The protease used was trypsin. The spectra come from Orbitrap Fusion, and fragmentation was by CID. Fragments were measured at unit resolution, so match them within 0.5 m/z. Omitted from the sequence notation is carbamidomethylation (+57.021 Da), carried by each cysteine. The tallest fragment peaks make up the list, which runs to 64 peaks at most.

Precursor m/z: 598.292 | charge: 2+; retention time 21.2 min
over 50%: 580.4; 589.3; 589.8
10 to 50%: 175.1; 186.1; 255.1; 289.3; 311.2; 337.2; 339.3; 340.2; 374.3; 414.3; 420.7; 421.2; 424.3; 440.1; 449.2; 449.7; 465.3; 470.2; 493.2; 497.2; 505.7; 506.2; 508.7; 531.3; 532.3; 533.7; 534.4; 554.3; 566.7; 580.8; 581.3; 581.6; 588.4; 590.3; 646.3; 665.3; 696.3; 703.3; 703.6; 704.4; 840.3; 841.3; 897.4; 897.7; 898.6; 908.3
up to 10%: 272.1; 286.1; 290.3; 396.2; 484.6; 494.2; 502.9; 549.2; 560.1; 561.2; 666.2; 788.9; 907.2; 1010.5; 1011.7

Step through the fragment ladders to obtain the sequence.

The neutral mass calculated from the precursor m/z 598.292 and charge 2+ is 1194.569 Da.

y ions, from the C-terminus, starting at water plus a proton (19.018):
y1 175.1: +156.1 = R
y2 289.3: +114.2 = N
y4 531.3: +242.0 = a gap (could be E + L/I, or K/Q + N, in either order)
y5 646.3: +115.0 = D
y6 703.3: +57.0 = G
y7 840.3: +137.0 = H
y8 897.4: +57.1 = G
y9 1010.5: +113.1 = L/I
Between the last y ion and the whole peptide (MH+): 185.1 = a gap (could be A + N, or G + K/Q, in either order)

With a proton (1.007) as the starting point, the b ladder from the N-terminus reads:
b2 186.1: +185.1 = a gap (could be A + N, or G + K/Q, in either order)
b(n) 493.2: +307.1 = a gap (could be C(+57.02) + F, or C(+57.02) + M(+15.99), in either order)
b(n) 665.3: +172.1 = a gap (could be A + T, or D + G, in either order)

What the steps support is [185.1 Da]LGHGD[242.0 Da]NR; they leave the rest open. Read L as L or I.

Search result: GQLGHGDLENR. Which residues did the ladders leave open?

GQ weighs 185.080, for the gap of 185.1.
LE weighs 242.127, for the gap of 242.0.
The whole peptide comes to 1194.574 Da, against 1194.569 measured.

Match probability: 0.99
Interpreted peaks: 175.1 y1, 186.1 b2, 272.1 y2-17, 289.3 y2, 420.7 y7^2, 449.2 y8^2, 465.3 a5, 493.2 b5, 494.2 b5 iso1, 505.7 y9^2, 531.3 y4, 589.3 precursor-18^2, 646.3 y5, 665.3 b7, 666.2 b7 iso1, 703.3 y6, 840.3 y7, 897.4 y8, 1010.5 y9